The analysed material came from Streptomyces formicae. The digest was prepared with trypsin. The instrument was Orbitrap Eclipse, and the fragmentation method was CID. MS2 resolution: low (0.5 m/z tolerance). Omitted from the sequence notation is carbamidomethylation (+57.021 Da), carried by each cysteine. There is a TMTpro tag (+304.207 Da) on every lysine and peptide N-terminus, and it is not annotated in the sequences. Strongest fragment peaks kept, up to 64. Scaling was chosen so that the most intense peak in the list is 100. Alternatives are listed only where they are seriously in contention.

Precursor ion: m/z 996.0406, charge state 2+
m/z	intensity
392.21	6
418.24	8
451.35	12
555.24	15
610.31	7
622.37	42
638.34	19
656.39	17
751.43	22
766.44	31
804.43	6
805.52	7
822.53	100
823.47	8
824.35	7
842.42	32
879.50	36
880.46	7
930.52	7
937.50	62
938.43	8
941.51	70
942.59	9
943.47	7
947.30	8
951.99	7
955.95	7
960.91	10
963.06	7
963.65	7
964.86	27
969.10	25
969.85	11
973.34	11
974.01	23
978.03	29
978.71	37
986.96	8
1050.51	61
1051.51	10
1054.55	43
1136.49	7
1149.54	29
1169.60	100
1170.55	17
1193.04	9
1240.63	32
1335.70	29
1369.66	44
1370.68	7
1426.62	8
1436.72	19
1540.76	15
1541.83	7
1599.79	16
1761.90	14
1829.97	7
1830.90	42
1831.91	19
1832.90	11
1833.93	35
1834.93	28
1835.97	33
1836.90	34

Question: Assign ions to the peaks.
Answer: 451.35 (y1), 622.37 (y3), 751.43 (y4), 822.53 (y5), 937.50 (y6), 1050.51 (y7), 1149.54 (y8), 1335.70 (y9), 1436.72 (y10), 1599.79 (y11), 392.21 (b1), 555.24 (b2), 656.39 (b3), 842.42 (b4), 941.51 (b5), 1054.55 (b6), 1169.60 (b7), 1240.63 (b8), 1369.66 (b9), 1426.62 (b10), 1540.76 (b11), 804.43 (y5-18), 805.52 (y5-17), 638.34 (b3-18), 986.96 (p-18^2+), 823.47 (y5 isotope), 938.43 (y6 isotope), 942.59 (b5 isotope), 1051.51 (y7 isotope), 1170.55 (b7 isotope), 1370.68 (b9 isotope), 1541.83 (b11 isotope)

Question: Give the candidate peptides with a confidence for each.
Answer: SYTWVLDAEGNK, 0.99

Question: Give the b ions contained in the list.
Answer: b1, b2, b3, b4, b5, b6, b7, b8, b9, b10 and b11.